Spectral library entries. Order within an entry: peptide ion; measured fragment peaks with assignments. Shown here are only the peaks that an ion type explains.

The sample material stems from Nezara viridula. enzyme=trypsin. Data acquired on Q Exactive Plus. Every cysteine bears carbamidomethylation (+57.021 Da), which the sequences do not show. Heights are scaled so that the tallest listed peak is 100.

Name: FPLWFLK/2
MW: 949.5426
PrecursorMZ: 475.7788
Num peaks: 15
70.066 51 imm P
84.081 9 imm K-NH3
86.097 52 imm L/I
120.081 100 imm F
129.102 9 y1-H2O
130.086 6 y1-NH3
147.112 8 y1
217.133 10 a2
260.197 7 y2
402.245 58 y6²⁺
447.238 7 int LWF
544.291 9 b4
593.342 22 y4
706.424 31 y5
803.470 23 y6
P(correct): 0.99